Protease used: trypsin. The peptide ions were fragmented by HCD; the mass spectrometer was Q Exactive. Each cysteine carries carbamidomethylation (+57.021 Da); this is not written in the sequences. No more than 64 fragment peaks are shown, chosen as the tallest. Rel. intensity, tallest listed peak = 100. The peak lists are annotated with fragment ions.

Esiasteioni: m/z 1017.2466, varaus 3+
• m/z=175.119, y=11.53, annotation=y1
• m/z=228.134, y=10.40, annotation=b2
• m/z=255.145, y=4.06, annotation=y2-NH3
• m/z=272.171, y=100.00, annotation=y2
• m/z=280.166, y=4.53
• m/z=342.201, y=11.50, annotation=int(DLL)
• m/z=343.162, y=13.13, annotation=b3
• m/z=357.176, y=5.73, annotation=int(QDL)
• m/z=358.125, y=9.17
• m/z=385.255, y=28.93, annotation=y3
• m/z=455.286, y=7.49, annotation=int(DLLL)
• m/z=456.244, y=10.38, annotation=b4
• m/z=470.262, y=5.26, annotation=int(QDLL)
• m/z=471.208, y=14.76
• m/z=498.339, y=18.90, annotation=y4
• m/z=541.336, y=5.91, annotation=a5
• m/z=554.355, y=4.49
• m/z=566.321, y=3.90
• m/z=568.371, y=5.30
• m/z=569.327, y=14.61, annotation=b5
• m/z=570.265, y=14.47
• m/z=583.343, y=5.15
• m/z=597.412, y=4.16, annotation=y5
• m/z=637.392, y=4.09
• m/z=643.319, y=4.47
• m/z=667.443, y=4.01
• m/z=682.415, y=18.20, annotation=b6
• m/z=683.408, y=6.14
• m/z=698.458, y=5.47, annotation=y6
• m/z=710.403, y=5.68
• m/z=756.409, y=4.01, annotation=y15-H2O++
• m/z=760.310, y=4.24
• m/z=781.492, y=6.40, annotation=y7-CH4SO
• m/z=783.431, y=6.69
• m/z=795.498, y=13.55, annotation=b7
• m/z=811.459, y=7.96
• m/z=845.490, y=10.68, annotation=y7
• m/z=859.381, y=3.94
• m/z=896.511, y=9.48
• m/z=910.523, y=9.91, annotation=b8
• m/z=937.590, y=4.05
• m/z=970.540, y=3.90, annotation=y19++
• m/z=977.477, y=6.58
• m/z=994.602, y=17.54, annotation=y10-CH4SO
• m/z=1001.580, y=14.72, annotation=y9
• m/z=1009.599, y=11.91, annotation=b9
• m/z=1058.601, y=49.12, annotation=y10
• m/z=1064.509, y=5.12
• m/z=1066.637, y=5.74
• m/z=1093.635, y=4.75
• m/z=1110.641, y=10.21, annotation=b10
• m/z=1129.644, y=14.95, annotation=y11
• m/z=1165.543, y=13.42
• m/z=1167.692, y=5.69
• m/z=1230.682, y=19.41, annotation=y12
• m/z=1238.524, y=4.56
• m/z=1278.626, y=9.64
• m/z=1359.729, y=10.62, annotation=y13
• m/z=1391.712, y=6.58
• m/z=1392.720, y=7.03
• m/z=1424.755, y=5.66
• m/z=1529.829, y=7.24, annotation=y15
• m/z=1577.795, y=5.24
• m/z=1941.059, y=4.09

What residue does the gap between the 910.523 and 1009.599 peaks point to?
Observed difference: 99.076. Matching residue: valine (V). Residue mass: 99.068.

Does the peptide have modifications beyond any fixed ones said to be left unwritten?
Yes, this peptide has oxidation on M23.

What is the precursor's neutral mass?
Multiplying (m/z − 1.00728) by 3 gives a neutral mass of 3048.718 Da.

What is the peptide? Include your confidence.
VQDLLLLDVTPLSLGLETAGGVM[Oxidation]TVLIPR
P(correct): 99%

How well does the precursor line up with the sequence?
Expected m/z 1017.2454; deviation +1.2 ppm.

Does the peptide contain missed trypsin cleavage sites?
Missed cleavages: none.

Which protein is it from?
Heat shock 70 kDa protein-like (LOC104222357, A0A1U7VZU0, Nicotiana sylvestris), residues 393 to 421; the same sequence is also encoded elsewhere (other genes: 17).